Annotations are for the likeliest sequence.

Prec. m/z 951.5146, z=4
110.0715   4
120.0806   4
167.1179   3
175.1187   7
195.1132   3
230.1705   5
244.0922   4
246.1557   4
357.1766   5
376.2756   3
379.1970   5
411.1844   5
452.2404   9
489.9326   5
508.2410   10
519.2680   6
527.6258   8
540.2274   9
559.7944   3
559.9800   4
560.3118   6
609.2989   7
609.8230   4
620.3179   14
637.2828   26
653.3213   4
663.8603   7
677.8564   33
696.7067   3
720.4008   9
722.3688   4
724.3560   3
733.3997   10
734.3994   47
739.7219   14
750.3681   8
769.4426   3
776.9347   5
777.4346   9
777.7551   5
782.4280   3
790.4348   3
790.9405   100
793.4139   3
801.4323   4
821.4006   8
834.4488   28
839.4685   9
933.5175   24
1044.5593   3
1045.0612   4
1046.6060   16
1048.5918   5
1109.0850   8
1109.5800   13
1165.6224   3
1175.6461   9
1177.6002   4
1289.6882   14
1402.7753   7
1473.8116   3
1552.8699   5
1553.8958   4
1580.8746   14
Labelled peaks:
ion	m/z
y1+ +R	175.12
y2+ +A	246.16
y4+ +C[Carbamidomethyl]L	519.27
y5+ +T	620.32
y6+ +L	733.40
y7+ +T	834.45
y8+ +V	933.52
y9+ +L	1046.61
y10+ +E	1175.65
y11+ +N	1289.69
y12+ +L	1402.78
y13+ +A	1473.81
b8++	559.79
b10++ +VH	677.86
b10+++	452.24
b11++ +L	734.40
b11+++	489.93
b12+ +L	1580.87
b12++	790.94
b12+++	527.63
b13++ +P	839.47
b13+++	559.98
b17++	1044.56
b17+++	696.71
b18++ +E	1109.09
b18+++	739.72
b19++ +L	1165.62
b12-NH3++	782.43
a12+	1552.87
int(PP-CO)	167.12
int(PP)	195.11
int(NE)	244.09
int(LNE)	357.18
int(PPPS)	379.20
int(PPSE)	411.18
int(PPPSE)	508.24
int(PPSEE)	540.23
int(PPPSEE)	637.28
imm H	110.07
imm F	120.08
cleaved tag	230.17
b13+++ isotope	560.31
b17++ isotope	1045.06
b18++ isotope	1109.58
Candidate: [TMT6plex]-SGNTFRPEVHLLPPPSEELALNELVTLTC[Carbamidomethyl]LAR (0.99)
Modified residues: a TMT 6/10/11-plex tag on the N-terminus and carbamidomethylation on C29
Chemical formula: C166[13C]4H277N44[15N]O51S
Precursor mass error: +0.1 ppm
Intensity explained: 84%
Precursor neutral mass: 3802.029 Da

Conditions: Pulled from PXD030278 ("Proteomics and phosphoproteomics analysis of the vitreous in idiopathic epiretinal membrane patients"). Taxonomy: Homo sapiens. Sample conditions: material: vitreous humor. The digesting enzyme was trypsin. Spectra from Orbitrap Exploris 480, fragmentation method HCD.